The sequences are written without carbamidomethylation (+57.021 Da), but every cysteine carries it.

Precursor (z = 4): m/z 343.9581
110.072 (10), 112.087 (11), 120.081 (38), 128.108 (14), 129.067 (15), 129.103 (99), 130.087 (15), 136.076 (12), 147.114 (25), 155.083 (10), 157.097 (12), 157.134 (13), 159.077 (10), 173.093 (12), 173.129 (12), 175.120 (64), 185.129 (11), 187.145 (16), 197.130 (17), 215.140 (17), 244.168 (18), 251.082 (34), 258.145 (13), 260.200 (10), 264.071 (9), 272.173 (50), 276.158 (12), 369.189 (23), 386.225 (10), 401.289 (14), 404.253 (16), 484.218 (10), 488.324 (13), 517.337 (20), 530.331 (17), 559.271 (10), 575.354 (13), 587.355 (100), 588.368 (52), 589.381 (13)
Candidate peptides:
  LKTEAEIALKEK [90%]
Modifications: none
Precursor error: +4.3 ppm
Matched intensity: 28%
Source protein: Plectin (PLEC, Q15149)
Observed mass: 1371.803 Da
Peak labels:
129.103 y1-H2O
130.087 y1-NH3
147.114 y1
258.145 y2-H2O
276.158 y2
404.253 y3
517.337 y4
588.368 y5

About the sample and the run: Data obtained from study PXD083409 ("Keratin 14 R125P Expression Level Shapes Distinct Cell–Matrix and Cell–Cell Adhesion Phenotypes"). Organism: Homo sapiens. Protease used: trypsin. For these measurements the instrument was Q Exactive HF.